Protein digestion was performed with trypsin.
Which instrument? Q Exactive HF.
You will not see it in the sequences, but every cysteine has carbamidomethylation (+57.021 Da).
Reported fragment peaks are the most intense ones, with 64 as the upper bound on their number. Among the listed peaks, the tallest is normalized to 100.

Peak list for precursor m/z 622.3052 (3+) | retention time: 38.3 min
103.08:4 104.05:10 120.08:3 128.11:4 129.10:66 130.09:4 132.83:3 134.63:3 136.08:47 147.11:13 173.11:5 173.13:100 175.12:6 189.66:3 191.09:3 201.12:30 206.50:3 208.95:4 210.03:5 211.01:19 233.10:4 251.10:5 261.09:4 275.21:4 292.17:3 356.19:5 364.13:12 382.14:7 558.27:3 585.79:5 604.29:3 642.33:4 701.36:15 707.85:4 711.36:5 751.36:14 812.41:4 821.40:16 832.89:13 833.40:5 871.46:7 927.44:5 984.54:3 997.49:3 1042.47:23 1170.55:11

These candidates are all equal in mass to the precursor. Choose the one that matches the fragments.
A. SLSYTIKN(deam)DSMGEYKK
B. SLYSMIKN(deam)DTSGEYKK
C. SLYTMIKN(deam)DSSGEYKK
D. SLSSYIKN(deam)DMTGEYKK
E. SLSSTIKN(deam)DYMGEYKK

Best fit: B
Tally of matched b and y ions: 5 for A, 14 for B, 7 for C, 4 for D and 4 for E.

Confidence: confident
Peak identities:
- y1, 147.11
- y2, 275.21
- y6, 711.36
- y6^2+, 356.19
- y7, 812.41
- y8, 927.44
- y9, 1042.47
- y10, 1170.55
- y10^2+, 585.79
- y11^2+, 642.33
- y12^2+, 707.85
- y13^2+, 751.36
- y14^2+, 832.89
- b2, 201.12
- y1-H2O, 129.10
- y1-NH3, 130.09
- a2, 173.13
- internal YS, 251.10
- internal YK, 292.17
- internal YSM-H2O, 364.13
- internal YSM, 382.14
- immonium M, 104.05
- immonium Y, 136.08